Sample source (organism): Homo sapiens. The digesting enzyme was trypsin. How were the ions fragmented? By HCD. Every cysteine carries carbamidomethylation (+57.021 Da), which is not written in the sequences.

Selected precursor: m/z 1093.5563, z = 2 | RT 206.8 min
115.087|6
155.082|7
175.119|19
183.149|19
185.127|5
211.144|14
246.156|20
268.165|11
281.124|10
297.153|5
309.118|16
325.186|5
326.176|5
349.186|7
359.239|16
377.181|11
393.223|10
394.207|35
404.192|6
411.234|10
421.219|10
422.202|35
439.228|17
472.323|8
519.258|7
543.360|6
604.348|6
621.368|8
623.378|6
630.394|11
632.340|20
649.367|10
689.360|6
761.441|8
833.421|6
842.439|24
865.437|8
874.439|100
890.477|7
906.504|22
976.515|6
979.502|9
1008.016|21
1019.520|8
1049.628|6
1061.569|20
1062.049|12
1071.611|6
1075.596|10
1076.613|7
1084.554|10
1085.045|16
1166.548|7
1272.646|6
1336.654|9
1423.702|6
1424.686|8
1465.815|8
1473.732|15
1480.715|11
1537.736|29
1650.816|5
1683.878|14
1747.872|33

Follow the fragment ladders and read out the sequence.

Precursor record: m/z 1093.5563 | charge 2+ | neutral mass 2185.098 Da.

Stepping through the y ions from the C-terminus, beginning from water plus a proton (19.018):
y1 175.119: +156.101 = R
y2 246.156: +71.037 = A
y3 359.239: +113.083 = L/I
y4 472.323: +113.084 = L/I
y5 543.360: +71.037 = A
y6 630.394: +87.034 = S
y7 761.441: +131.047 = M
y8 890.477: +129.036 = E
y9 1019.520: +129.043 = E
y10 1166.548: +147.028 = M(+15.99)
y12 1336.654: +170.106 = a gap consistent with A + V, or G + L/I
y13 1423.702: +87.048 = S
y14 1480.715: +57.013 = G
y15 1537.736: +57.021 = G
y16 1650.816: +113.080 = L/I
y17 1747.872: +97.056 = P
Whole peptide (MH+) minus the last y ion: 438.23 = residues left unassigned

Reading from the N-terminal end, the b series starts at a proton (1.007):
b(n) 439.228: +438.221 = residues left unassigned
b(n) 649.367: +210.139 = a gap consistent with L/I + P

Sequence with mass gaps: <gap 438.221>PLGGS<gap 170.106>M[+15.9949]EEMSALLAR. I and L are not distinguished.

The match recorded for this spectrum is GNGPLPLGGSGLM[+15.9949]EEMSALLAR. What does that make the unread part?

- GNGPL: calculated 438.223, observed 438.221
- GL: calculated 170.106, observed 170.106
Whole peptide: calculated 2185.087 Da, measured 2185.098.

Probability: 95%
Explained peaks:
m/z 155.082: internal-GP
m/z 175.119: y1
m/z 183.149: internal-PL-28
m/z 185.127: internal-AL
m/z 211.144: internal-PL
m/z 246.156: y2
m/z 268.165: internal-GPL
m/z 309.118: b4-17
m/z 325.186: internal-PLGG
m/z 359.239: y3
m/z 411.234: a5
m/z 421.219: b5-18
m/z 422.202: b5-17
m/z 439.228: b5
m/z 472.323: y4
m/z 519.258: b6-17
m/z 543.360: y5
m/z 621.368: a7
m/z 630.394: y6
m/z 632.340: b7-17
m/z 649.367: b7
m/z 689.360: b8-17
m/z 761.441: y7
m/z 833.421: b10-17
m/z 842.439: y17-64^2
m/z 865.437: y17-18^2
m/z 874.439: y17^2
m/z 890.477: y8
m/z 979.502: y19^2
m/z 1008.016: y20^2
m/z 1019.520: y9
m/z 1084.554: parent-18^2
m/z 1085.045: parent-17^2
m/z 1166.548: y10
m/z 1336.654: y12
m/z 1423.702: y13
m/z 1473.732: y15-64
m/z 1480.715: y14
m/z 1537.736: y15
m/z 1650.816: y16
m/z 1683.878: y17-64
m/z 1747.872: y17